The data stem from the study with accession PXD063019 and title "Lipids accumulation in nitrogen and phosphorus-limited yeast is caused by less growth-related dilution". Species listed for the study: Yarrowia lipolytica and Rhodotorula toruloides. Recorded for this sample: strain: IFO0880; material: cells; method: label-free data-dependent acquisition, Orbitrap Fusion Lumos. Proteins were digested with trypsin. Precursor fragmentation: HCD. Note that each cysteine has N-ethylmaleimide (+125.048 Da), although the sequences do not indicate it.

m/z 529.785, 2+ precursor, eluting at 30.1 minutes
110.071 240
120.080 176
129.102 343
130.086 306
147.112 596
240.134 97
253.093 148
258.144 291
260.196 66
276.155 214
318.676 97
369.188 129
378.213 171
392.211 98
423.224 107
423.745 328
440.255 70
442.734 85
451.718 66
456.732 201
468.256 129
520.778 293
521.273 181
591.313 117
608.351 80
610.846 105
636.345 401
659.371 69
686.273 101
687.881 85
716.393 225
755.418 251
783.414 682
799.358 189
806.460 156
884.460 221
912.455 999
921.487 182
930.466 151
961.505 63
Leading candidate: PDRVPAFEK (prob. 99%)
Calculated monoisotopic mass: 1057.5556 Da
Share of listed intensity explained: 74%
Backbone bonds with an ion: 7 of 8
Observed mass: 1057.555 Da
Order not shown by the fragments: P5-A6
Ion assignments: 120.080: immonium F, 129.102: y1-H2O, 130.086: y1-NH3, 147.112: y1, 258.144: y2-H2O, 276.155: y2, 318.676: b6^2, 369.188: b3, 392.211: b7^2, 423.224: y3, 423.745: y7^2, 456.732: b8^2, 468.256: b4, 520.778: precursor-H2O^2, 521.273: precursor-NH3^2, 591.313: y5, 608.351: a6, 636.345: b6, 755.418: a7, 783.414: b7, 884.460: a8, 912.455: b8, 961.505: y8